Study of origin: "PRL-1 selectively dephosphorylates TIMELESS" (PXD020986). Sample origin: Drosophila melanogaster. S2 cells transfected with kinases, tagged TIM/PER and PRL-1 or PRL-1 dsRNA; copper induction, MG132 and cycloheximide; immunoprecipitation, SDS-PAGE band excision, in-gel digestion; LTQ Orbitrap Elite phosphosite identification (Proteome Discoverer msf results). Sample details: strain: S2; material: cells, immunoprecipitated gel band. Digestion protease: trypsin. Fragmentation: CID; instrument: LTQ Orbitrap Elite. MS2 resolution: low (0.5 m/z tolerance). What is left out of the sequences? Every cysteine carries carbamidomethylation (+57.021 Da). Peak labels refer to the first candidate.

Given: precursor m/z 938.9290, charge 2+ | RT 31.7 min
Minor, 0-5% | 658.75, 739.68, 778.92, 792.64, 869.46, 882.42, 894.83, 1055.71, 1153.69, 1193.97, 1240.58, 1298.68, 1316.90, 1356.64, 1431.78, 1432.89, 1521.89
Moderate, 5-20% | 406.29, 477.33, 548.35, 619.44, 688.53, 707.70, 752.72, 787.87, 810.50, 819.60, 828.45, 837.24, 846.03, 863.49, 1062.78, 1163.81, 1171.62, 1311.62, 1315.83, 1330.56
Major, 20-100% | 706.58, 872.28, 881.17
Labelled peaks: y8 at 706.58 | y5 at 477.33 | y4 at 406.29 | y17-H2O²⁺ at 837.24 | y6 at 548.35 | y16²⁺ at 810.50 | y9 at 819.60 | y11 at 1062.78 | b11 at 1171.62 | y7 at 619.44 | y13 at 1330.56 | y8-H2O at 688.53 | b13-H2O at 1311.62 | y17²⁺ at 846.03 | y12 at 1163.81 | y8+i at 707.70 | b12-H2O at 1240.58 | y14+i at 1432.89 | b11-H2O at 1153.69 | y14 at 1431.78 | y16-H3PO4 at 1521.89
Best candidate: SVATSTS[Phospho]TENLSAAATASK [80%]; SVATS[Phospho]TSTENLSAAATASK [10%]
Too few site-determining ions to place the modification firmly.
Taxon: Drosophila melanogaster